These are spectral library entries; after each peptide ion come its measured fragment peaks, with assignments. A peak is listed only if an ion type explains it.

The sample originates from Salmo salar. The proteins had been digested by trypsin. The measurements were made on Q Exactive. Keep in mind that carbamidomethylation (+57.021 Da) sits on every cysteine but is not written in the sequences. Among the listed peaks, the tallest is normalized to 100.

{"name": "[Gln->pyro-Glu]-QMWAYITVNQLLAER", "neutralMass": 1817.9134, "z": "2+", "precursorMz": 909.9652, "data": [[159.091, 41.6, "W immonium"], [175.118, 23.4, "y1"], [201.123, 4.5, "internal-TV"], [304.160, 6.2, "y2"], [375.200, 13.3, "y3"], [401.164, 11.9, "a3"], [429.157, 94.4, "b3"], [472.198, 4.0, "a4"], [488.283, 11.0, "y4"], [500.195, 95.3, "b4"], [601.371, 5.4, "y5"], [663.261, 15.7, "b5"], [729.424, 3.6, "y6"], [843.464, 41.2, "y7"], [942.535, 24.5, "y8"], [1043.582, 100.0, "y9"], [1156.665, 55.5, "y10"], [1319.730, 28.9, "y11"]]}
Posterior probability: 0.99

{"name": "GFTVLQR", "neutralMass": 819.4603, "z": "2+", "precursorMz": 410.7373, "data": [[173.128, 23.2, "internal-TV-CO"], [175.119, 35.0, "y1"], [177.102, 86.6, "a2"], [201.123, 9.4, "internal-TV"], [205.097, 18.2, "b2"], [286.150, 16.0, "y2-NH3"], [288.134, 19.6, "b3-H2O"], [303.177, 21.4, "y2"], [306.145, 8.4, "b3"], [387.201, 3.2, "b4-H2O"], [399.235, 12.0, "y3-NH3"], [416.261, 100.0, "y3"], [498.302, 3.4, "y4-NH3"], [515.329, 54.4, "y4"], [598.367, 4.6, "y5-H2O"], [616.377, 84.3, "y5"]]}
Posterior probability: 0.99